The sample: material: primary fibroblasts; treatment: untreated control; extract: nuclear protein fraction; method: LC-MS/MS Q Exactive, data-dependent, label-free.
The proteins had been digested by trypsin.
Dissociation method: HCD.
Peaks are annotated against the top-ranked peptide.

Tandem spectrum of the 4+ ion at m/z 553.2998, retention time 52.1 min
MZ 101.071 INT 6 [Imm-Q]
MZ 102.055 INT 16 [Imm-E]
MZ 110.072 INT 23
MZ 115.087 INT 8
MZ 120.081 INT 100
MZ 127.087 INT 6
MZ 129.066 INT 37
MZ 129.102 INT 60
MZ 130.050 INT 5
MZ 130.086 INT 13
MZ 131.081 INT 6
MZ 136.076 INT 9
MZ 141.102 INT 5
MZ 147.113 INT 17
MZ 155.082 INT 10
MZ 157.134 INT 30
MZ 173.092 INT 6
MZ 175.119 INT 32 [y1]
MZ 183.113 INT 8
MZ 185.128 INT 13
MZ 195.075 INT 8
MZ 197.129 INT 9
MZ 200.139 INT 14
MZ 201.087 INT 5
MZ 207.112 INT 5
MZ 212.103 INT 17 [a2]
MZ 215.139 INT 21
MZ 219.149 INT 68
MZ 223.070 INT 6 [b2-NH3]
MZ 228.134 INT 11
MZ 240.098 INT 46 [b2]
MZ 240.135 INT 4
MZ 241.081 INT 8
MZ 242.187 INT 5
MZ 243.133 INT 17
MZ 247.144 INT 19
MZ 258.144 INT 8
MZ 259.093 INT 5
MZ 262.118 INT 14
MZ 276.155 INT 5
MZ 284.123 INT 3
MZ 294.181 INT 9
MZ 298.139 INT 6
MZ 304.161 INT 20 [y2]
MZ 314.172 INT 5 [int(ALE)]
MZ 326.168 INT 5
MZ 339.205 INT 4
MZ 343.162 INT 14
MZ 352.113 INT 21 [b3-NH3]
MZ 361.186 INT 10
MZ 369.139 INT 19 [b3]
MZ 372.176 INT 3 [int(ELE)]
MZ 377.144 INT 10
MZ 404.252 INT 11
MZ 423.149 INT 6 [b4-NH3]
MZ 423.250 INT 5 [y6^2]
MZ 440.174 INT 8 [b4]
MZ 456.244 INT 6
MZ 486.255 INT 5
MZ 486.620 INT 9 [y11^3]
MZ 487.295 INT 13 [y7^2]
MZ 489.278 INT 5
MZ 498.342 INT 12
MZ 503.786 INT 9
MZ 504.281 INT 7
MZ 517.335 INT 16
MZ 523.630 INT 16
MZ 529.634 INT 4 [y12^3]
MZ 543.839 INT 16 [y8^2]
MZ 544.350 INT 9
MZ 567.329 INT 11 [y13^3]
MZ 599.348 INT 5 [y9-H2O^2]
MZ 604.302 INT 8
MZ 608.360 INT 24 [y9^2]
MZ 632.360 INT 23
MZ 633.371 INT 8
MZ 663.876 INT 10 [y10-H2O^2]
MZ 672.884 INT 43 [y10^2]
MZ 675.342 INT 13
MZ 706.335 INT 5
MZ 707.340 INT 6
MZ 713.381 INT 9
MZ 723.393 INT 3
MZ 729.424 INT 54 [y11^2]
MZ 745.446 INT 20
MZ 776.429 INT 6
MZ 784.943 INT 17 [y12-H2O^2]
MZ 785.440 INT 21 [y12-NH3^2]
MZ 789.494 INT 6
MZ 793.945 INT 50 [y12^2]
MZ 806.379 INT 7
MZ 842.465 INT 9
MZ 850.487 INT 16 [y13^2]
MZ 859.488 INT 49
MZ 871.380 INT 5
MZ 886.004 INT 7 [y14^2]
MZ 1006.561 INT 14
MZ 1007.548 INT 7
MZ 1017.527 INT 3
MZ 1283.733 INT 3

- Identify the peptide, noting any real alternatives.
  [-17.0265]-QQEAALELEELKKKREER - 0.99

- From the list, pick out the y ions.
  y1, y2, y6, y7, y8, y9, y10, y11, y12, y13 and y14.